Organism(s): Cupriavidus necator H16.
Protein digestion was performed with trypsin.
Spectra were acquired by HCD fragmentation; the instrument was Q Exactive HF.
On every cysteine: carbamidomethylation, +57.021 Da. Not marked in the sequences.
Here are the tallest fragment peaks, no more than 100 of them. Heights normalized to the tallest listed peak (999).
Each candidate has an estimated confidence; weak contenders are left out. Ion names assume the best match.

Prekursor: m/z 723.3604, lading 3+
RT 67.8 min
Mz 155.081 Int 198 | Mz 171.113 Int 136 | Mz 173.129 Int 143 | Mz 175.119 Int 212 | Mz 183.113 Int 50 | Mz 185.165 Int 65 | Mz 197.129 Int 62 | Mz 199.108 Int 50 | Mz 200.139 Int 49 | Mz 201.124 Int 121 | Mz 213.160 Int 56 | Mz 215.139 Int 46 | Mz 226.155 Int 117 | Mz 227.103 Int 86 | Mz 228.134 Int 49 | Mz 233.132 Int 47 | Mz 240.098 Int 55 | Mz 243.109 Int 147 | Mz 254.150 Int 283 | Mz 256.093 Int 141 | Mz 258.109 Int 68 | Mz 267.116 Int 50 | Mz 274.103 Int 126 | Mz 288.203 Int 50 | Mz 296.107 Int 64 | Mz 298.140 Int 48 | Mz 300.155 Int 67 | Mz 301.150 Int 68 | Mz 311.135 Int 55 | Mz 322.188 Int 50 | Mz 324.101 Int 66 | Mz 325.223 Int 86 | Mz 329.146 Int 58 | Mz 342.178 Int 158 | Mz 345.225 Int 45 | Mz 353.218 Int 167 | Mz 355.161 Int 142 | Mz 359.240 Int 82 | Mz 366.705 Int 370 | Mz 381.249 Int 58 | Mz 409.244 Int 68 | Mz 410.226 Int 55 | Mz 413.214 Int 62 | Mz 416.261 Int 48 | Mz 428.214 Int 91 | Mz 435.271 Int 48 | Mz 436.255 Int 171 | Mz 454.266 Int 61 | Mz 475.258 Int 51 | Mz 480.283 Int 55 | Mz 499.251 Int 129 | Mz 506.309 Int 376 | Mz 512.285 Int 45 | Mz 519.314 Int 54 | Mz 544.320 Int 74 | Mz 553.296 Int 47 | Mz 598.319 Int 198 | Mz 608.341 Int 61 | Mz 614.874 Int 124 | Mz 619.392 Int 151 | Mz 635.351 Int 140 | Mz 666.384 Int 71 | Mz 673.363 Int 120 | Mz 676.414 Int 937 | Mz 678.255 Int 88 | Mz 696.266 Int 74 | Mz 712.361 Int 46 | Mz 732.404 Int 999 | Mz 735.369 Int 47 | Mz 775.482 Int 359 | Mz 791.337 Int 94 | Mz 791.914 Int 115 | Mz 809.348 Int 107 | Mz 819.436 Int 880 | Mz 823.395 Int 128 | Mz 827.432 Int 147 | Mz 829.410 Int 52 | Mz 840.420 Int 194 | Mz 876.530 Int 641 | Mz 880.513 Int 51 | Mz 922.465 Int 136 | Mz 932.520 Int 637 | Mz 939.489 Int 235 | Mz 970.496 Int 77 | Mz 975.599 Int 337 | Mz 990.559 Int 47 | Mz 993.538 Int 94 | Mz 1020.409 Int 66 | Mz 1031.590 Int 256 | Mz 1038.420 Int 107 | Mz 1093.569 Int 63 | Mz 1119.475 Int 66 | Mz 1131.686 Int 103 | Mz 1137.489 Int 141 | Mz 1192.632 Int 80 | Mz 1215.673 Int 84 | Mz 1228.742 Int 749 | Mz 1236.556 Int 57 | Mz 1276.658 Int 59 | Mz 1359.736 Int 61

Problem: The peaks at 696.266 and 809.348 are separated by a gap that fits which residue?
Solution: The gap equals 113.082 and corresponds to leucine or isoleucine (L/I), which has a residue mass of 113.084.

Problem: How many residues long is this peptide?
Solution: Residues: 20.

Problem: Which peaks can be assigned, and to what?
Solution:
175.119  y1
256.093  b3-H2O
274.103  b3
298.140  int(PEA)
322.188  y2
329.146  int(GN(+0.98)GV)
355.161  b4-H2O
366.705  y6(2+)
410.226  y7(2+)
435.271  y3
506.309  y4
635.351  y5
678.255  b6-H2O
696.266  b6
732.404  y6
791.337  b7-H2O
809.348  b7
819.436  y7
932.520  y8
1020.409  b10-H2O
1031.590  y9
1038.420  b10
1119.475  b11-H2O
1137.489  b11
1236.556  b12
1359.736  y13

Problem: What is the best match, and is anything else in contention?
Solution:
- DGTVCYIGN(+0.98)GVVLSPEALFR, probability 95%

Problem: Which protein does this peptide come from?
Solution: Adenylosuccinate synthetase (purA, A0A1K0JQT4), residues 70 to 89.

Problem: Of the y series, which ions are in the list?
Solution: y1, y2, y3, y4, y5, y6, y7, y8, y9 and y13.

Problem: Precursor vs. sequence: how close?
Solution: Theory gives m/z 723.3613; the error is then -1.2 ppm.